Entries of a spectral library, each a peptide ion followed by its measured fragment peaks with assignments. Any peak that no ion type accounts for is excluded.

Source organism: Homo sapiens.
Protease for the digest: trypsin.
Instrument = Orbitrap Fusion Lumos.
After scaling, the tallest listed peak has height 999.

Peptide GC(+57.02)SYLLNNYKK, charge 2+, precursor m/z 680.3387
129.102;404 y1-H2O+
130.086;147 y1-NH3+
136.075;264 imm Y
147.112;371 y1+
190.063;162 a2+
218.059;652 b2+
287.078;218 b3-H2O+
305.092;305 b3+
450.143;243 b4-H2O+
571.812;171 y9++
666.352;487 y5+
779.437;999 y6+
892.523;947 y7+
1055.584;436 y8+
1142.617;733 y9+
Posterior probability: 99%

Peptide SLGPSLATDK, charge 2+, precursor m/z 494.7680
127.086;64 int GP-CO
129.102;87 y1-H2O+
130.086;42 y1-NH3+
147.113;86 y1+
155.082;38 int GP
173.128;999 a2+
183.113;40 b2-H2O+
185.092;42 int PS
201.123;215 b2+
242.114;36 int GPS
258.145;62 b3+
363.188;94 y3+
366.201;162 y7++
394.710;35 y8++
434.225;118 y4+
547.310;84 y5+
634.340;161 y6+
731.395;169 y7+
770.401;54 y8-H2O+
788.415;824 y8+
Posterior probability: 99%

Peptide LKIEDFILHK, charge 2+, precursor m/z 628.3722
120.080;169 imm F
129.102;999 y1-H2O+
147.112;109 y1+
242.186;268 b2+
266.161;98 y2-H2O+
284.171;209 y2+
355.270;95 b3+
397.255;94 y3+
571.831;222 y9++
657.407;103 y5+
772.430;109 y6+
901.476;297 y7+
996.554;66 y8-H2O+
1014.559;748 y8+
Posterior probability: 99%

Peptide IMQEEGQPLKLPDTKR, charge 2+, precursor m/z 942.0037
175.118;207 y1+
217.136;88 a2+
373.191;70 b3+
389.148;68 int MQE
404.261;231 y3+
502.229;72 b4+
616.341;428 y5+
631.272;72 b5+
688.294;62 b6+
729.425;290 y6+
811.427;94 y14-NH3++
816.354;156 b7+
857.524;80 y7+
885.463;84 y15++
933.494;101 prec-NH3++
1067.655;999 y9+
1252.731;259 y11+
1267.662;139 b11+
1381.800;96 y12+
1479.768;102 b13+
1510.801;152 y13+
Posterior probability: 99%

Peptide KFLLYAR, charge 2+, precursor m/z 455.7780
120.080;229 imm F
136.075;297 imm Y
175.118;462 y1+
409.219;190 y3+
447.260;102 prec-NH3++
447.765;104 prec-NH3++ isotope
522.305;366 y4+
635.388;827 y5+
782.455;999 y6+
Posterior probability: 99%